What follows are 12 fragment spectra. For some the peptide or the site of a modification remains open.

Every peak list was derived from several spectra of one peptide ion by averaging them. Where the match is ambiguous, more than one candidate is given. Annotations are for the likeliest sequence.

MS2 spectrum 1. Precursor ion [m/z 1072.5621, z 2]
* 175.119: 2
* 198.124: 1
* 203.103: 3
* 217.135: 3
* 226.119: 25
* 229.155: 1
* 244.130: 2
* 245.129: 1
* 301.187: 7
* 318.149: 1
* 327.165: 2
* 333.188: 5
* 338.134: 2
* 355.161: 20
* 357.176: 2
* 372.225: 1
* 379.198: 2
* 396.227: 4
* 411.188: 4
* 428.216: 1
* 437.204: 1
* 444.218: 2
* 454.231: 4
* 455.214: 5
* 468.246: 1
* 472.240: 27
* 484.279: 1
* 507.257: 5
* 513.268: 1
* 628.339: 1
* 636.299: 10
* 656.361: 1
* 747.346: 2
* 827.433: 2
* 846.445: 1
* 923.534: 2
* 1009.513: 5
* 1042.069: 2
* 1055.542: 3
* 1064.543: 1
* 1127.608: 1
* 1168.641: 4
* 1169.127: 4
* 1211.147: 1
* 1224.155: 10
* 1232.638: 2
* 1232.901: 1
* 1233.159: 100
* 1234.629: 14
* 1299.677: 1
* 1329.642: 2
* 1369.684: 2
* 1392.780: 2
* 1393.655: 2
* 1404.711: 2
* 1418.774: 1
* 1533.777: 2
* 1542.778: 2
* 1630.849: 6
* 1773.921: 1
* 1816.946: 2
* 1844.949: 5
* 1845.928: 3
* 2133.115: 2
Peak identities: 301.187 [y3 +PGK], 372.225 [y4 +A], 628.339 [y7 +GQA], 846.445 [b7]
Putative peptide: LERYNGLPSMEILGQAAPGK (about even, 60%); alternatively AGEQGRGFAVVAGEVRNLASR (less likely, 10%); alternatively none of these (less likely, 30%)

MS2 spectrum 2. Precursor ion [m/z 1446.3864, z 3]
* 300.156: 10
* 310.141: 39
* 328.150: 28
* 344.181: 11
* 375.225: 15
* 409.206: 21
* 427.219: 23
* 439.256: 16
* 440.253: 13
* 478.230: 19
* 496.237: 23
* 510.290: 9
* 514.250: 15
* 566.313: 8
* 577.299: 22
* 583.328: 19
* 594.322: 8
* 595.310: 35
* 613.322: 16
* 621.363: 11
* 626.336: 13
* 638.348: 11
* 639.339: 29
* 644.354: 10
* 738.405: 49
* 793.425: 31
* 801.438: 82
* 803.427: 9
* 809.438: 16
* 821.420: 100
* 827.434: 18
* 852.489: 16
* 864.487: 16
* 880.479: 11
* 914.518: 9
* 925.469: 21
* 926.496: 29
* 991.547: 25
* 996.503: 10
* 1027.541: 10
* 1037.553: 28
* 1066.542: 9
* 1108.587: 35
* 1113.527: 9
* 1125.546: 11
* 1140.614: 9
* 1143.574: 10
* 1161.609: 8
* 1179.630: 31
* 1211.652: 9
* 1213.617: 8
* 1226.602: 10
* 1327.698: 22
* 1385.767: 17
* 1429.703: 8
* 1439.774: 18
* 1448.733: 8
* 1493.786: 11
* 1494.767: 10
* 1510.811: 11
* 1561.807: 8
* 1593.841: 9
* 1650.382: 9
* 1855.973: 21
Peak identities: 375.225 [y4], 801.438 [y8], 914.518 [y9 +L], 300.156 [b3 +LAD], 510.290 [b5 +PL], 639.339 [b6 +E], 738.405 [b7 +V], 1037.553 [b10 +GEL], 1108.587 [b11 +A], 1179.630 [b12 +A], 1439.774 [b14 +FL], 1510.811 [b15 +A], 1161.609 [b12-H2O], 310.141 [int PET-H2O], 328.150 [int PET], 427.219 [int PETV], 439.256 [int PLEV], 514.250 [int PETVS], 613.322 [int PETVSV]
Putative peptide: LADPLEVGELAAFLASDESSYLTGTQN(deam)VIDGGSTLPETVSVGI (highly likely, 90%)

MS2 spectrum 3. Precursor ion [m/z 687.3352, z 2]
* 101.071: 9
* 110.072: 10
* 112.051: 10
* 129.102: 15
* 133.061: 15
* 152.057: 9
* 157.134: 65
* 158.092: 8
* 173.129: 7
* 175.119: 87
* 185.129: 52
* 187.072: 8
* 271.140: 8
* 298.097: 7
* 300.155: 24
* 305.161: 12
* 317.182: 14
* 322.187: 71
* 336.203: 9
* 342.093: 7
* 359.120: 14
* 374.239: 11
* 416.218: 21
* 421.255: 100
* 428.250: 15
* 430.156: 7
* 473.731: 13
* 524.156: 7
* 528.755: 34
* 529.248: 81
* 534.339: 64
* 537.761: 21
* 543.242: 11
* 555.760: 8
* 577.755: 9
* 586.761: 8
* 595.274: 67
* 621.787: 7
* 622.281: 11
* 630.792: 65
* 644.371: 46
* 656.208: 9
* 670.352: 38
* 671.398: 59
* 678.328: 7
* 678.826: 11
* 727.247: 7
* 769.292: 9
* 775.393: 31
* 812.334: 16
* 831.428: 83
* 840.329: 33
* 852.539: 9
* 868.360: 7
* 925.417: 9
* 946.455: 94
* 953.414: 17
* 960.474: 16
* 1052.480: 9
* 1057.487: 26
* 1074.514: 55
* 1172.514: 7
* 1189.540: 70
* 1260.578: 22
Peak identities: 175.119 [y1 +R], 322.187 [y2 +F], 421.255 [y3 +V], 534.339 [y4 +I], 671.398 [y5 +H], 336.203 [y5++], 831.428 [y6 +C(cam)], 416.218 [y6++], 946.455 [y7 +D], 473.731 [y7++], 1074.514 [y8 +Q], 537.761 [y8++], 1189.540 [y9 +D], 595.274 [y9++], 1260.578 [y10 +A], 630.792 [y10++], 185.129 [b2 +LA], 300.155 [b3 +D], 543.242 [b5 +QD], 840.329 [b7 +C(cam)H], 953.414 [b8 +I], 1052.480 [b9 +V], 158.092 [y1-NH3], 305.161 [y2-NH3], 1057.487 [y8-NH3], 528.755 [y8-H2O++], 529.248 [y8-NH3++], 1172.514 [y9-NH3], 586.761 [y9-NH3++], 621.787 [y10-H2O++], 622.281 [y10-NH3++], 157.134 [a2], 812.334 [a7], 925.417 [a8], 678.328 [precursor-H2O++], 678.826 [precursor-NH3++], 187.072 [int AD], 298.097 [int C(cam)H], 359.120 [int DQD], 430.156 [int ADQD], 101.071 [imm. Q], 110.072 [imm. H]
Putative peptide: LADQDC(cam)HIVFR (almost certain, 99%)

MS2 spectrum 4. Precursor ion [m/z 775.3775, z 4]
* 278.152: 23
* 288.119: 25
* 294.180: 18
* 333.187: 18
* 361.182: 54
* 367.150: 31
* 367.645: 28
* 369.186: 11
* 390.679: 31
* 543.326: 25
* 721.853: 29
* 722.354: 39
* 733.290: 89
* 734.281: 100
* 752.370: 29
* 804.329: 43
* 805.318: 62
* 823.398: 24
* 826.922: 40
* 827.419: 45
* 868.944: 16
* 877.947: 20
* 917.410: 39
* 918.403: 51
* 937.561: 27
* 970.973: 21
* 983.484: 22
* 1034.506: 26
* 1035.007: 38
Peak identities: 361.182 [y3 +GER], 733.290 [y6 +PC(cam)D], 367.150 [y6++], 804.329 [y7 +A], 917.410 [y8 +L], 752.370 [y20+++], 722.354 [b12++], 827.419 [b14++ +PI], 877.947 [b15++ +T], 970.973 [b17++ +AD], 1035.007 [b18++ +Q], 983.484 [b8-NH3], 868.944 [b15-H2O++], 288.119 [int TAD], 367.645 [y6++ isotope]
Putative peptide: KN(deam)QLEVMREQDAPITADQLLAPC(cam)DGER (highly likely, 90%)

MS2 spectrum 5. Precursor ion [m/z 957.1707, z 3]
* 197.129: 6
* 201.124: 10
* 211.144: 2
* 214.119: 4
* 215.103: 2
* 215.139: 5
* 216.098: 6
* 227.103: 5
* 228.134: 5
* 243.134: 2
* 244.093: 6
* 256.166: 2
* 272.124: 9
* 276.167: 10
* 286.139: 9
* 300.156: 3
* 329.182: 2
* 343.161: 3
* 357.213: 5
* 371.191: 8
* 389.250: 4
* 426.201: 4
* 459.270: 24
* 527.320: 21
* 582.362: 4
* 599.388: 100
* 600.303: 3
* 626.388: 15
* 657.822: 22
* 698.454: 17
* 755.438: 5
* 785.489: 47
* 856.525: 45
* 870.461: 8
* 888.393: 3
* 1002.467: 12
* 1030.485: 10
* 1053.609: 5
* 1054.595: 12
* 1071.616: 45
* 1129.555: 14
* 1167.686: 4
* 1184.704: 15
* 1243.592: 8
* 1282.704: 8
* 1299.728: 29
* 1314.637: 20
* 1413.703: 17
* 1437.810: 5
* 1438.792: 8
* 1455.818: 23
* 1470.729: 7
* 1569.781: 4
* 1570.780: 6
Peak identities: 276.167 [y2 +TR], 389.250 [y3 +L], 599.388 [y5 +PL], 698.454 [y6 +V], 785.489 [y7 +S], 856.525 [y8 +A], 1071.616 [y10 +NT], 1184.704 [y11 +L], 1299.728 [y12 +D], 1455.818 [y14 +GV], 357.213 [b3 +KLD], 527.320 [b5 +AV], 626.388 [b6 +V], 755.438 [b7 +E], 870.461 [b8 +D], 1030.485 [b9 +C(cam)], 1129.555 [b10 +V], 1570.780 [b15], 582.362 [y5-NH3], 1053.609 [y10-H2O], 1054.595 [y10-NH3], 1167.686 [y11-NH3], 1282.704 [y12-NH3], 1437.810 [y14-H2O], 1438.792 [y14-NH3], 197.129 [int VP], 211.144 [int PL], 215.103 [int VN(deam)], 215.139 [int LT], 216.098 [int NT], 228.134 [int LN], 256.166 [int VGV], 272.124 [int GVD], 286.139 [int DAV], 300.156 [int LDA], 329.182 [int LNT], 343.161 [int DLN], 371.191 [int VGVD]
Putative peptide: KLDAVVEDC(cam)VN(deam)AVGVDLNTASVPLLTR (almost certain, 99%)

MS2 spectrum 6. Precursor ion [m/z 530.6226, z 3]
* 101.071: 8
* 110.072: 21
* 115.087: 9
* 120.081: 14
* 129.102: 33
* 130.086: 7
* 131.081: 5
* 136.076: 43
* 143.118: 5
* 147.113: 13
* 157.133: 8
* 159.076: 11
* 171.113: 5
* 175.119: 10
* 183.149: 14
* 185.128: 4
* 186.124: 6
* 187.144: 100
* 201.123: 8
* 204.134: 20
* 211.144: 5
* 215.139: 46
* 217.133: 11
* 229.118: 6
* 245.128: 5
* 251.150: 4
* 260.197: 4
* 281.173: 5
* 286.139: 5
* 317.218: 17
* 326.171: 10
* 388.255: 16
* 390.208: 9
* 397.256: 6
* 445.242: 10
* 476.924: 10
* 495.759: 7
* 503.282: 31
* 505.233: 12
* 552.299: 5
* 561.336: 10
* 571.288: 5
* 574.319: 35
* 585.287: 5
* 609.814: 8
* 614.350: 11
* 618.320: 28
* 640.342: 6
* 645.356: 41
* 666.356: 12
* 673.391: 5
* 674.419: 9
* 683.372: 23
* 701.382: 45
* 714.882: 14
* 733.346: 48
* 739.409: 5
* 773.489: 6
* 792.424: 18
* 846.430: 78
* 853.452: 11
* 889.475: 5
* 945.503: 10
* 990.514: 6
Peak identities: 147.113 [y1 +K], 204.134 [y2 +G], 317.218 [y3 +L], 388.255 [y4 +A], 503.282 [y5 +N(deam)], 574.319 [y6 +A], 645.356 [y7 +A], 792.424 [y8 +F], 889.475 [y9 +P], 445.242 [y9++], 614.350 [b6], 701.382 [b7 +S], 945.503 [b9 +PF], 129.102 [y1-H2O], 130.086 [y1-NH3], 186.124 [y2-H2O], 211.144 [b2-NH3], 683.372 [b7-H2O], 673.391 [a7], 120.081 [imm. F]
Putative peptide: KVLTGDSPFAAN(deam)ALGK (almost certain, 99%)

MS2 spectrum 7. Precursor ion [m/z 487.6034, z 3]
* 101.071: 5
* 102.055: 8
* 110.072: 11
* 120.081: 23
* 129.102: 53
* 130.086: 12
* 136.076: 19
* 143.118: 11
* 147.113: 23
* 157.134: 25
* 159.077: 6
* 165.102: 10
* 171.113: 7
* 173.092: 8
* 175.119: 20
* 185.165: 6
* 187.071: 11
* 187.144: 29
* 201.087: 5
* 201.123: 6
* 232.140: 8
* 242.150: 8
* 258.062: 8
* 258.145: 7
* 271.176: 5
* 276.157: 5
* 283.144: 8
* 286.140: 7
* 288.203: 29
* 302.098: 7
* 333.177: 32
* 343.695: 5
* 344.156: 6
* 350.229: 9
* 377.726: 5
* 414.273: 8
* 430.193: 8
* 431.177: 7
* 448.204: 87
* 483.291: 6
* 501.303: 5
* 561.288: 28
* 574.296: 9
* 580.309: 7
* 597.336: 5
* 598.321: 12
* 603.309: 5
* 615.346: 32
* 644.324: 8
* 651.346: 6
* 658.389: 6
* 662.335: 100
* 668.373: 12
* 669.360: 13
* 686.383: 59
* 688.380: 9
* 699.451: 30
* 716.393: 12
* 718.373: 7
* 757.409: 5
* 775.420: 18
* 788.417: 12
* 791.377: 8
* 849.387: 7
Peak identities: 147.113 [y1 +K], 276.157 [y2 +E], 333.177 [y3 +G], 448.204 [y4 +N(deam)], 561.288 [y5 +I], 662.335 [y6 +T], 775.420 [y7 +I], 414.273 [b4], 501.303 [b5 +S], 615.346 [b6 +N], 686.383 [b7 +A], 343.695 [b7++], 129.102 [y1-H2O], 130.086 [y1-NH3], 258.145 [y2-H2O], 430.193 [y4-H2O], 431.177 [y4-NH3], 644.324 [y6-H2O], 757.409 [y7-H2O], 483.291 [b5-H2O], 242.150 [b5-H2O++], 597.336 [b6-H2O], 598.321 [b6-NH3], 668.373 [b7-H2O], 669.360 [b7-NH3], 658.389 [a7], 159.077 [int AS], 187.071 [int GE], 286.140 [int IN(deam)G], 302.098 [int N(deam)GE], 344.156 [int ASNA], 102.055 [imm. E]
Putative peptide: KTIASNAITIN(deam)GEK (almost certain, 99%)

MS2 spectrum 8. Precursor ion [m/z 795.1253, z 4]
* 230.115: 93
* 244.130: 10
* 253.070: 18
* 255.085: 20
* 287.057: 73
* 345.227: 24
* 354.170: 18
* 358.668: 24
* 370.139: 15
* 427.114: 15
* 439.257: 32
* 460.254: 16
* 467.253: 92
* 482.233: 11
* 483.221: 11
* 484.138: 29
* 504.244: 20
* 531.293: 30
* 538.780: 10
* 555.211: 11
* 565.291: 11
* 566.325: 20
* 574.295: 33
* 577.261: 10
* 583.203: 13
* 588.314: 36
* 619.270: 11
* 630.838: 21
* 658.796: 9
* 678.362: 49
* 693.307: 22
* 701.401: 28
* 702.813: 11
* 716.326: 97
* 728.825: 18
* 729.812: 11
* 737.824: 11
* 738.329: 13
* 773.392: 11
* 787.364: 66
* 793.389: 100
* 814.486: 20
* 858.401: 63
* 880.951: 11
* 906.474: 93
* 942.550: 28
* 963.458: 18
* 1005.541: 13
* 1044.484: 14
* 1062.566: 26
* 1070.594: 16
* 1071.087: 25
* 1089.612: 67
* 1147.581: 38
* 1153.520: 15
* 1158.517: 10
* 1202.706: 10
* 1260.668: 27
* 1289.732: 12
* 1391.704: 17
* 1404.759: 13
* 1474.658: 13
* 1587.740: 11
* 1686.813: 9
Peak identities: 504.244 [y4], 619.270 [y5 +D], 716.326 [y6 +P], 358.668 [y6++], 787.364 [y7 +A], 858.401 [y8 +A], 1044.484 [y9 +W], 1158.517 [y10 +N], 963.458 [b9], 482.233 [b9++], 538.780 [b10++ +L], 1147.581 [b11 +A], 574.295 [b11++], 1260.668 [b12 +L], 630.838 [b12++], 1391.704 [b13 +M], 565.291 [b11-H2O++], 230.115 [int GTA]
Putative peptide: LGTADRYADLALMIAN(deam)AEENWAAPDEAER (about even, 50%); alternatively LGTADRYADLALMIANAEEN(deam)WAAPDEAER (about even, 40%)

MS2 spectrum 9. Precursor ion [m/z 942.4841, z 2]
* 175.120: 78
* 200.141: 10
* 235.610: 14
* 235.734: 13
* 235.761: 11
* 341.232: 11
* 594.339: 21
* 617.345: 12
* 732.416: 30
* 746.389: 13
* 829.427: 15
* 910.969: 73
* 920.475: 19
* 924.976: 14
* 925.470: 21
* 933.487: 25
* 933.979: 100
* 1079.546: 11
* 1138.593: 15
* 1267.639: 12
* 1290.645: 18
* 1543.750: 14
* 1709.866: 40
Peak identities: 175.120 [y1 +R], 594.339 [y4 +YQK], 1138.593 [y9], 1267.639 [y10 +E], 1543.750 [y12 +FE], 341.232 [b3 +LAR], 617.345 [b5 +FE], 746.389 [b6 +E], 1290.645 [b11], 1709.866 [b14 +YQK], 933.487 [precursor-H2O++], 933.979 [precursor-NH3++]
Putative peptide: LARFEELNSTEYQKR (highly likely, 90%)

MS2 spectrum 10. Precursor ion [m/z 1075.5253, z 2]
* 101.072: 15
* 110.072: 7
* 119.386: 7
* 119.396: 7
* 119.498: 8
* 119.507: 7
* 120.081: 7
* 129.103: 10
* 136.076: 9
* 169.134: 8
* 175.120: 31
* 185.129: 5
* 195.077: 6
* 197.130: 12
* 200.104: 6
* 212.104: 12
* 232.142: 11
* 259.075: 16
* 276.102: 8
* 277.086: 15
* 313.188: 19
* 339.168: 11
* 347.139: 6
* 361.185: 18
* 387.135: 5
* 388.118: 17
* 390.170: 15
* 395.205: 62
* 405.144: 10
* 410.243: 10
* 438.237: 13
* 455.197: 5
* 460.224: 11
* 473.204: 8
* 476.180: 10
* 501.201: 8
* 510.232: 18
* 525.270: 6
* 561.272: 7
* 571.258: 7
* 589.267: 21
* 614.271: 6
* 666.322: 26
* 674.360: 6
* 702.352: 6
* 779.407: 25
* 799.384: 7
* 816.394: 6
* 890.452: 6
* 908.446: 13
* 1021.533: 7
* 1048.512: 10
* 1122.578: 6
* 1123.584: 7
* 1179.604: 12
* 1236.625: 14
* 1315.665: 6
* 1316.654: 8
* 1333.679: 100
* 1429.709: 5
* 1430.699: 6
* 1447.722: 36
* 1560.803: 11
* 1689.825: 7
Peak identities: 175.120 [y1 +R], 232.142 [y2 +G], 395.205 [y3 +Y], 510.232 [y4 +D], 666.322 [y6 +GV], 779.407 [y7 +L], 908.446 [y8 +E], 1021.533 [y9 +L], 1122.578 [y10 +T], 1179.604 [y11 +G], 1236.625 [y12 +G], 1333.679 [y13 +P], 185.129 [b2 +LA], 313.188 [b3 +Q], 460.224 [b4 +M(ox)], 589.267 [b5 +E], 702.352 [b6 +I], 1315.665 [y13-H2O], 1316.654 [y13-NH3], 1430.699 [y14-H2O], 525.270 [b5-CH4SO], 571.258 [b5-H2O], 561.272 [a5], 674.360 [a6], 200.104 [int AQ], 212.104 [int PGG], 259.075 [int M(ox)E-H2O], 276.102 [int QM(ox)], 277.086 [int M(ox)E], 347.139 [int AQM(ox)], 387.135 [int QM(ox)E-H2O], 390.170 [int M(ox)EI], 405.144 [int QM(ox)E], 476.180 [int AQM(ox)E], 101.072 [imm. Q], 136.076 [imm. Y], 1123.584 [y10 isotope]
Putative peptide: LAQM(ox)EIN(deam)PGGTLELGVDYGR (almost certain, 99%)

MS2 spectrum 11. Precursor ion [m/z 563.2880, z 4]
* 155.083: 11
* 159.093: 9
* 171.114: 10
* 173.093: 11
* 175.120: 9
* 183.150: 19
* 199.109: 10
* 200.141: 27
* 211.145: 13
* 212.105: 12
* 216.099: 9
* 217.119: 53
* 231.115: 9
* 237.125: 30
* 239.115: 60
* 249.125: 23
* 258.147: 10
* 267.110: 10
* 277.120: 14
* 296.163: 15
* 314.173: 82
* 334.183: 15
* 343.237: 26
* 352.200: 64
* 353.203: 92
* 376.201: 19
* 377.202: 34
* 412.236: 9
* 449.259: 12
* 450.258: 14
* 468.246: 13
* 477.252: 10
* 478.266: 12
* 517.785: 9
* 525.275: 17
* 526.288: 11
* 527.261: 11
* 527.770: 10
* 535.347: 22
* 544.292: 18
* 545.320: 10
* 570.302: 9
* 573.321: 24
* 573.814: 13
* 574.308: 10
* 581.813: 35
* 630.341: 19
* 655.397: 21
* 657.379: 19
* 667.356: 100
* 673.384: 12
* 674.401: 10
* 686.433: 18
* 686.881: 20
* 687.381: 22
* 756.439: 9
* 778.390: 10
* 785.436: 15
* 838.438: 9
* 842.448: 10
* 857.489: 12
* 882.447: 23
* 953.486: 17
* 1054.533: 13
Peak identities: 412.236 [y3 +HQK], 570.302 [y5 +GT], 667.356 [y6 +P], 334.183 [y6++], 882.447 [y8 +SQ], 953.486 [y9 +A], 477.252 [y9++], 1054.533 [y10 +T], 527.770 [y10++], 544.292 [b4], 657.379 [b5 +L], 785.436 [b6 +Q], 258.147 [y2-NH3], 778.390 [y7-NH3], 468.246 [y9-H2O++], 527.261 [b4-NH3], 159.093 [imm. W]
Putative peptide: KTWQLQFTYTASQPGTHQK (almost certain, 99%)

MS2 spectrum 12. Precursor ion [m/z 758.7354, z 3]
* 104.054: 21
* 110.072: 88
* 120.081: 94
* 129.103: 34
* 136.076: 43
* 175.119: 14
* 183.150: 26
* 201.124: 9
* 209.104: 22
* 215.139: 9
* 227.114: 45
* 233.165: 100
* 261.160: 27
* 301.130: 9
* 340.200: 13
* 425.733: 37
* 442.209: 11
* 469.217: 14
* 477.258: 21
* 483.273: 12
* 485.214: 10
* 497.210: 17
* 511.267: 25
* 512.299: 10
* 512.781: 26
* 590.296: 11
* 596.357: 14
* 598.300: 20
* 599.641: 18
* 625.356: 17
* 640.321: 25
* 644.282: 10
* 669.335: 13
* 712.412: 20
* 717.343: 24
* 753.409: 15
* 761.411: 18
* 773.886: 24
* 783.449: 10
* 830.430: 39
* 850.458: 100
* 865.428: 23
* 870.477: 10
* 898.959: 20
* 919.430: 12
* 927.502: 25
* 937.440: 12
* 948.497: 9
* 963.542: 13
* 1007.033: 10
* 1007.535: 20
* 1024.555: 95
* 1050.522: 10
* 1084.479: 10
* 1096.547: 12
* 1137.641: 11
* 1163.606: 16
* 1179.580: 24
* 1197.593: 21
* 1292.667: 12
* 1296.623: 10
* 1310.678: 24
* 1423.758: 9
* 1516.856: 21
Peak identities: 227.114 [y2 +HA], 340.200 [y3 +L], 477.258 [y4 +H], 640.321 [y5 +Y], 753.409 [y6 +L], 850.458 [y7 +P], 425.733 [y7++], 963.542 [y8 +L], 1516.856 [y13], 1007.535 [y18++], 261.160 [b2 +LF], 1024.555 [b18++], 209.104 [y2-H2O], 233.165 [a2], 215.139 [int TL], 301.130 [int YH], 511.267 [int PLYH], 761.411 [int PLYHLH], 110.072 [imm. H], 120.081 [imm. F], 136.076 [imm. Y]
Putative peptide: LFSTGN(deam)HPIETLLPLYHLHA (highly likely, 90%)

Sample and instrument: Sample organism: Escherichia coli. Fragmentation was done with HCD.